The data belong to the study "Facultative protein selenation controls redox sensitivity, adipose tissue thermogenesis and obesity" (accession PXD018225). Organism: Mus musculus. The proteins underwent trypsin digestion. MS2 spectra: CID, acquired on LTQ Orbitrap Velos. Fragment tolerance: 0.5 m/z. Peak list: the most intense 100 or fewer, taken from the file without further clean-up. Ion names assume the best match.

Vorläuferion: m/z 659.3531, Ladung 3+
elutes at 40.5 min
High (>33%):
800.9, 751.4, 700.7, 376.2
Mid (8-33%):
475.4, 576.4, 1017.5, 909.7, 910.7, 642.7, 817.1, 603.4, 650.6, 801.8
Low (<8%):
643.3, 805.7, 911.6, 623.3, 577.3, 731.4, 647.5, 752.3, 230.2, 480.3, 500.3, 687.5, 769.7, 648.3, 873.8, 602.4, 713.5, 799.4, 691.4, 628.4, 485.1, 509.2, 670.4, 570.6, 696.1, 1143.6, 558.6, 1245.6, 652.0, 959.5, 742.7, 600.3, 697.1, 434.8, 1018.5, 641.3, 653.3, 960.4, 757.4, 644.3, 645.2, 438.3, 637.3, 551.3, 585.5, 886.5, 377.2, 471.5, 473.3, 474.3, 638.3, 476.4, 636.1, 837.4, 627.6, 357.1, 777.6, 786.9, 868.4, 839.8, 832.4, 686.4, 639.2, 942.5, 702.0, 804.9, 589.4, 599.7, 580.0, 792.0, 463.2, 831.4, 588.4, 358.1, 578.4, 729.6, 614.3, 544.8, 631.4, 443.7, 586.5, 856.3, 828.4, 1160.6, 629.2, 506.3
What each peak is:
800.9	b12 2+
751.4	b11 2+
376.2	y1
475.4	y2
1017.5	b8
817.1	y12 2+
603.4	y3
731.4	y4
713.5	y4-H2O
799.4	b6
670.4	b5
1245.6	b9
959.5	y5
1018.5	b8 isotope
886.5	b7
377.2	y1 isotope
476.4	y2 isotope
942.5	y5-NH3
Putative peptide: [+229.1629]-LAGAQESMC[+125.0477]QQVK[+229.1629], probability 99%
Mass error: +5.2 ppm
Explained intensity: 43%
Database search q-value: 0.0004
Taxon: Mus musculus
Precursor neutral mass: 1975.037 Da